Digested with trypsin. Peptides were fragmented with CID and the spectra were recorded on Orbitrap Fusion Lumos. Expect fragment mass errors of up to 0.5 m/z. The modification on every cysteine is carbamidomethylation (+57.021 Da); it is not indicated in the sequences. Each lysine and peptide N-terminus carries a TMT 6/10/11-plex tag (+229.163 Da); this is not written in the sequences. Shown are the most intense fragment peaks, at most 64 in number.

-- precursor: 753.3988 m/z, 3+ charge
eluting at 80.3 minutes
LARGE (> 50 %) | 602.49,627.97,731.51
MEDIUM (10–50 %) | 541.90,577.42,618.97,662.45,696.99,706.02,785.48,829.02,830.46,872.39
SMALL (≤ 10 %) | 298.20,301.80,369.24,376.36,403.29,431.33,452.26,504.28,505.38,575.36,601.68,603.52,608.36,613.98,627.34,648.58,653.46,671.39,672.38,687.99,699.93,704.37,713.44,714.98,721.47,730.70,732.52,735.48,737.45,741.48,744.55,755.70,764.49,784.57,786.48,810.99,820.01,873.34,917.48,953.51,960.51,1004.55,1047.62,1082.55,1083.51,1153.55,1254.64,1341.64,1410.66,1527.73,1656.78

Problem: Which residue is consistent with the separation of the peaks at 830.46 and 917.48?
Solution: For a gap of 87.02, the match is serine (S), with residue mass 87.03.

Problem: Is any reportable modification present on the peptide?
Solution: No reportable modification.

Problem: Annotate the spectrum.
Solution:
y_1	376.36
y_3	602.49
y_3^2+	301.80
y_4	731.51
y_5	830.46
y_6	917.48
y_7	1004.55
y_10^2+	653.46
y_12^2+	737.45
b_4	672.38
b_5	785.48
b_7	953.51
b_8	1082.55
b_8^2+	541.90
b_9	1153.55
b_9^2+	577.42
b_10	1254.64
b_10^2+	627.97
b_11	1341.64
b_12^2+	714.98
b_13	1527.73
b_13^2+	764.49
b_14	1656.78
b_14^2+	829.02
y_4-H2O	713.44
b_10-H2O^2+	618.97
b_11-H2O^2+	662.45
b_12-H2O	1410.66
b_12-H2O^2+	706.02
b_14-H2O^2+	820.01
y_3 13C	603.52
y_4 13C	732.52
b_5 13C	786.48
b_8 13C	1083.51

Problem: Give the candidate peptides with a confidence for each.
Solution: PSEELPAEATSSVEPEK
How sure: 0.99
Other contenders: none close

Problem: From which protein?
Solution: SR-related and CTD-associated factor 4 (SCAF4, O95104), residues 1121 to 1137.

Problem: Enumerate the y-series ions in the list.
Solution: y1, y3, y4, y5, y6, y7, y10 and y12.